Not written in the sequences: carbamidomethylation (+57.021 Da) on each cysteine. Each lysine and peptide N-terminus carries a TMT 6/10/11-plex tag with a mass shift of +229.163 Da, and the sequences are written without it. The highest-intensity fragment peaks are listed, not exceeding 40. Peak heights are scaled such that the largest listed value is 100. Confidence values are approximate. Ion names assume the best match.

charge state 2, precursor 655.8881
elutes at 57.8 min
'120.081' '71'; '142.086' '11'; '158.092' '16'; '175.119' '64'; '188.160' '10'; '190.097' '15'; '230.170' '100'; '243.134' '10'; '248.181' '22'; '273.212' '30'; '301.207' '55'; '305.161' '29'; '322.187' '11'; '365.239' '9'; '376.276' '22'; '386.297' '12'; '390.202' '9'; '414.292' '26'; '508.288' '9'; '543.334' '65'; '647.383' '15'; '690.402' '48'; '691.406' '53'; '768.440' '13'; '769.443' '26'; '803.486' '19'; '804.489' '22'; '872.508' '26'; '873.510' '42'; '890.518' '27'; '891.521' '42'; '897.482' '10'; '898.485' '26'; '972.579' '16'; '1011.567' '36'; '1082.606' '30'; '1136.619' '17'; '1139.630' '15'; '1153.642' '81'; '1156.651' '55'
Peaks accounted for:
ion	m/z
intact tag	230.170
immonium F	120.081
b3	543.334
y1	175.119
b1	301.207
b4	690.402
a1	273.212
y2-NH3	305.161
b6	890.518
b6-H2O	872.508
b2	414.292
b5	803.486
y1-NH3	158.092
y6	768.440
a2	386.297
y2	322.187
y7	897.482
int. IE	243.134
int. IEF	390.202
y4	508.288
Top candidate: AIEFLSVFR
Conf.: 99%
PTMs: only the fixed ones; Theoretical neutral mass: 1309.7597 Da; Bond coverage: 8 of 8; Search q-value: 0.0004; Protein: tRNA (guanine(37)-N1)-methyltransferase (Trmt5, A6HC55); Location: 384-392; Measured neutral mass: 1309.762 Da; Residues the ladder does not order: none

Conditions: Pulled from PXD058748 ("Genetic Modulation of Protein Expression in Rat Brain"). The sample was sourced from Rattus norvegicus. Recorded for this sample: material: whole brain. Digestion: trypsin. Fragmentation by HCD; spectra measured on Orbitrap Fusion.